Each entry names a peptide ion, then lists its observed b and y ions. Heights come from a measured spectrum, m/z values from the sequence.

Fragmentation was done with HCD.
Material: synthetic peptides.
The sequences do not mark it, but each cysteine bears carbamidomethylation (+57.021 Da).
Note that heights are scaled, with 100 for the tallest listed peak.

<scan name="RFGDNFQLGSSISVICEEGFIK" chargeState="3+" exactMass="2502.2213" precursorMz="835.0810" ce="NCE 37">
<Mz>865.395 590.268 882.403 1181.587 737.337 476.225 147.113 995.487 464.287 978.479 260.197 593.329 1035.501 1094.555 1209.565 369.172 722.372 1122.533 1294.671 433.201 407.265 489.743 304.177</Mz>
<h>100 67 48 44 37 35 33 31 30 28 23 23 22 19 19 16 16 13 13 11 10 9 6</h>
<ion>"b7" "b5" "y7" "y10" "b6" "b4" "y1" "y8" "y4" "b8" "y2" "y5" "b9" "y9" "b11" "b6++" "y6" "b10" "y11" "b7++" "y3" "b8++" "b2"</ion>
</scan>

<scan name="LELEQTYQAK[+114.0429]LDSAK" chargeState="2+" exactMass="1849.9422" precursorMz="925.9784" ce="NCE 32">
<Mz>243.134 1238.638 1137.590 846.468 533.293 775.431 974.527 1366.696 356.218 420.209 305.182 1495.739 485.261 147.113 804.915 218.150 748.373</Mz>
<h>100 64 48 44 33 28 28 26 20 20 19 15 11 9 7 6 6</h>
<ion>"b2" "y10" "y9" "y7" "y5" "y6" "y8" "y11" "b3" "y4" "y3" "y12" "b4" "y1" "y13++" "y2" "y12++"</ion>
</scan>

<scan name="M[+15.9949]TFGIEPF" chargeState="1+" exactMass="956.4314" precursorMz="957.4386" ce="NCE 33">
<Mz>263.139 249.090 453.180 396.159 166.086 566.264 695.307 392.182</Mz>
<h>100 92 83 55 38 26 13 8</h>
<ion>"y2" "b2" "b4" "b3" "y1" "b5" "b6" "y3"</ion>
</scan>

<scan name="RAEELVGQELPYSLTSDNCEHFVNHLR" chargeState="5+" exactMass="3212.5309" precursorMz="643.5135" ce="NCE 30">
<Mz>599.315 698.383 814.865 764.341 486.231 914.923 1012.506 696.990 1044.981 663.312 871.407 1125.590 506.757 539.305 996.455 720.826 755.405 883.463 785.442 638.373 922.501 175.119 872.415 425.262 349.695 606.291 288.203 734.685 357.188 378.206 442.235 526.275 543.579 1051.543 300.161 461.754 509.897 1325.617 820.385 1101.523 1211.574 1527.676</Mz>
<h>100 64 59 46 45 43 42 36 29 20 20 19 17 17 17 16 15 15 14 13 12 11 9 8 6 6 5 5 4 4 4 4 4 4 3 3 2 2 1 1 1 1</h>
<ion>"b5" "b6" "y13++" "y12++" "b4" "y15++" "b9" "y17+++" "y17++" "y10++" "y14++" "b10" "b9++" "y4" "y16++" "y11++" "b7" "b8" "y6" "y5" "y7" "y1" "y22+++" "y3" "b6++" "y9++" "y2" "y18+++" "b3" "b7++" "b8++" "y8++" "y13+++" "y8" "b5++" "y7++" "y12+++" "y10" "y20+++" "y18++" "y9" "y12"</ion>
</scan>

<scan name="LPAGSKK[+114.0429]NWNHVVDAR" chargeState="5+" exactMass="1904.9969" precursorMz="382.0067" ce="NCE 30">
<Mz>246.156 460.251 559.320 361.183 175.119 523.274 696.379 348.693 555.776 565.961 542.282 810.422 498.754 784.408 211.144 405.714 494.264 676.845 280.164 996.501 1110.544</Mz>
<h>100 48 25 22 10 8 8 7 6 6 4 4 3 3 2 2 2 2 1 1 1</h>
<ion>"y2" "y4" "y5" "y3" "y1" "y12+++" "y6" "y6++" "y9++" "y14+++" "y13+++" "y7" "y8++" "y12++" "b2" "y7++" "y11+++" "y10++" "y5++" "y8" "y9"</ion>
</scan>

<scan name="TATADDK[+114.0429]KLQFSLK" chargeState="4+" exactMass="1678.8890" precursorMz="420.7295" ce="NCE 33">
<Mz>173.092 147.113 735.440 494.297 703.886 347.229 863.535 260.197 622.356 610.854 668.367 553.340</Mz>
<h>100 84 49 42 40 34 32 29 29 28 26 19</h>
<ion>"b2" "y1" "y6" "y4" "y11++" "y3" "y7" "y2" "y5" "y9++" "y10++" "y8++"</ion>
</scan>

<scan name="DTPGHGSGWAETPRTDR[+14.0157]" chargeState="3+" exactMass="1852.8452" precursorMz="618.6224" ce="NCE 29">
<Mz>673.826 819.393 770.866 742.355 645.315 380.209 189.135 601.799 833.366 217.082</Mz>
<h>100 57 37 30 20 17 13 10 7 3</h>
<ion>"y12++" "y15++" "y14++" "y13++" "y11++" "y6++" "y1" "y10++" "b16++" "b2"</ion>
</scan>

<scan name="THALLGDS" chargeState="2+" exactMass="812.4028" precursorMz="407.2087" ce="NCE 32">
<Mz>310.151 106.050 239.114 423.235 221.077 536.319 593.341 708.367</Mz>
<h>100 62 56 51 11 8 7 4</h>
<ion>"b3" "y1" "b2" "b4" "y2" "b5" "b6" "b7"</ion>
</scan>

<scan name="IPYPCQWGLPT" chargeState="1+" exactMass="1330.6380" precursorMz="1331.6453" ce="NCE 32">
<Mz>1002.450 1115.534 759.349 217.118 631.291 945.429 958.445 211.144 374.207 471.260 1218.561 1121.508</Mz>
<h>100 64 40 25 25 20 20 18 11 11 8 6</h>
<ion>"b8" "b9" "b6" "y2" "b5" "b7" "y8" "b2" "b3" "b4" "y10" "y9"</ion>
</scan>